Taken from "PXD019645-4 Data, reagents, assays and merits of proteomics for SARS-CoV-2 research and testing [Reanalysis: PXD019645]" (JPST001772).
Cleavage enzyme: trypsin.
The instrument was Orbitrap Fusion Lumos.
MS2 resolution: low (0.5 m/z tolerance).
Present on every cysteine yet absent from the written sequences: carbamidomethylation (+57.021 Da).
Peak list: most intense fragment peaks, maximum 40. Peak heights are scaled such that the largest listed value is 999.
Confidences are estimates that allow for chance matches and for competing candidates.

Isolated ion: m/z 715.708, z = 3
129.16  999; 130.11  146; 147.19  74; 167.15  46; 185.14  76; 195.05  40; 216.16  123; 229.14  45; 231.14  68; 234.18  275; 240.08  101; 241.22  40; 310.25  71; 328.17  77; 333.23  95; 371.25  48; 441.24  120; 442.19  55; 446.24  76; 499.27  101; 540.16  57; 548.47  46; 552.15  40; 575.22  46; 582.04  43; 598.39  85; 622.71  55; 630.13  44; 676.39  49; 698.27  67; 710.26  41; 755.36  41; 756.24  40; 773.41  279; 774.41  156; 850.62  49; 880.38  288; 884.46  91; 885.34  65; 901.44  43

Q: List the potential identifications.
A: EEKPSVSKVEMQPTELVSK
Chance of being right: 0.99
Not ruled out: -

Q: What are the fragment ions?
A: 129.16 [y1-H2O+]; 880.38 [y16++]; 773.41 [y7+]; 234.18 [y2+]; 774.41 [y7+ iso1]; 216.16 [y2-H2O+]; 333.23 [y3+]; 884.46 [y8-NH3+]; 446.24 [y4+]; 147.19 [y1+]; 231.14 [a2+]; 676.39 [y6+]; 850.62 [b15++]; 575.22 [y5+]; 167.15 [y3++]; 901.44 [y8+]; 755.36 [y7-H2O+]

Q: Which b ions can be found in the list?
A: b15.

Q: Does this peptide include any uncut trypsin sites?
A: After K8; 1 in total.

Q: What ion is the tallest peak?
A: The peak at m/z 129.16 is assigned to y1-H2O+, which represents the last residue (K), charge 1+ after loss of water.